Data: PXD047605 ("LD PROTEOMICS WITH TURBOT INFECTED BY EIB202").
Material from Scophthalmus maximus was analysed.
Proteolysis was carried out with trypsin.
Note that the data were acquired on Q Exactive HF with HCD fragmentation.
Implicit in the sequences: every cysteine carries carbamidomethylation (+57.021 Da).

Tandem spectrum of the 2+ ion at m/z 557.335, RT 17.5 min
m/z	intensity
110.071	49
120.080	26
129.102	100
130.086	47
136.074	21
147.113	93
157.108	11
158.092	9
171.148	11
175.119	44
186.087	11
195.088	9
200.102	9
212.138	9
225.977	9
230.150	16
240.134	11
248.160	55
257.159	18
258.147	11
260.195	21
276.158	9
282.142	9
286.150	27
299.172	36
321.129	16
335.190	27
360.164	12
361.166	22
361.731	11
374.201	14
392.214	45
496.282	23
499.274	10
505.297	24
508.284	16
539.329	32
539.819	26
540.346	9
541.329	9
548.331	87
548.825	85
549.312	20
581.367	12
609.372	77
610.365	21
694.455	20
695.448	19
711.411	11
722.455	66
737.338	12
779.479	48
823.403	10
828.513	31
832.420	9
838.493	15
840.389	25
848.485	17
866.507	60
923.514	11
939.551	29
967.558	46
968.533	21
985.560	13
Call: REPLLLGSTK
Estimated probability: 99%
Other contenders: -
Formula: C49H88N14O15; Theoretical neutral mass: 1112.6554 Da; Matched intensity: 62%; Stretches of unproven order: R1-E2, P3-L4
Fragment ions: y1 at 147.11, y2 at 248.16, y3 at 335.19, y4 at 392.21, y5 at 505.30, y8 at 828.51, b2 at 286.15, b4 at 496.28, b5 at 609.37, b6 at 722.46, b6^2+ at 361.73, b7 at 779.48, b8 at 866.51, b9 at 967.56, y1-H2O at 129.10, y1-NH3 at 130.09, y2-H2O at 230.15, y4-H2O at 374.20, y9-H2O at 939.55, b8-H2O at 848.49, a6 at 694.46, precursor-H2O^2+ at 548.33, precursor-NH3^2+ at 548.83, internal LGS-H2O at 240.13, internal LGS at 258.15, internal PLLLGS at 581.37